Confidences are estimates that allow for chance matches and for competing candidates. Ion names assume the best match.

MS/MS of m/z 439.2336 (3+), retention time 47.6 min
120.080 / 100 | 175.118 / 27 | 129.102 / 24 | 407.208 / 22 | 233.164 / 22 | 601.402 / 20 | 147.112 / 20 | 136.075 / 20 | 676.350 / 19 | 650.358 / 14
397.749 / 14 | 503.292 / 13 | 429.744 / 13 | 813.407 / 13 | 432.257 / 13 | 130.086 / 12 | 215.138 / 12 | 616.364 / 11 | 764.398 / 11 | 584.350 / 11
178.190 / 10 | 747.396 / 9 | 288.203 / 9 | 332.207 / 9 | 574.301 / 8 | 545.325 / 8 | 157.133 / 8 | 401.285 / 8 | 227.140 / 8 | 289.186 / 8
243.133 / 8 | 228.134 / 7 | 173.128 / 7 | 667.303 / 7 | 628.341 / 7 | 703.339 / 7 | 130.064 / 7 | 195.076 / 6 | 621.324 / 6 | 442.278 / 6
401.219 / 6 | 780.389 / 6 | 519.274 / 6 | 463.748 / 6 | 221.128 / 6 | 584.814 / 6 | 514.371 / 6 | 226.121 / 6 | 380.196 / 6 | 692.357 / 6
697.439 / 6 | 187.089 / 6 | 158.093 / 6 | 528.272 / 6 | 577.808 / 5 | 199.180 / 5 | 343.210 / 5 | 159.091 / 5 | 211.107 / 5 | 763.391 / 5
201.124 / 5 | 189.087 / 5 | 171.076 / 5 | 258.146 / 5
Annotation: [(147.11, "y1 +K"), (676.35, "y6"), (813.41, "y7 +H"), (407.21, "y7²⁺"), (463.75, "y8²⁺ +I"), (528.27, "y9²⁺ +E"), (584.81, "y10²⁺ +L"), (129.10, "y1-H2O"), (130.09, "y1-NH3"), (258.15, "y2-H2O"), (233.16, "a2"), (120.08, "F immonium")]
Sequence: FLEIHGETIEK, probability 99%
Calculated mass: 1314.6820 Da
Backbone bonds with an ion: 6 of 10
Protein match: Ganglioside-induced differentiation-associated protein 2 (GDAP2, Q9NXN4)
Location: 192-202

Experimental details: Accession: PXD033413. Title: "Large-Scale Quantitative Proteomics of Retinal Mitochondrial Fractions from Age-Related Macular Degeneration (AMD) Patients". Sample: Homo sapiens. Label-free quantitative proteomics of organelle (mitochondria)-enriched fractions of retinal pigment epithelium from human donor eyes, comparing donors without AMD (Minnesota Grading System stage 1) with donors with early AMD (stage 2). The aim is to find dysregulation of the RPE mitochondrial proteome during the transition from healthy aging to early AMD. Conditions of this sample: material: retinal pigment epithelium, organelle-enriched fraction; clinical group: early AMD (Minnesota Grading System stage 2). Digest: trypsin. Spectra were acquired on Orbitrap Fusion Lumos.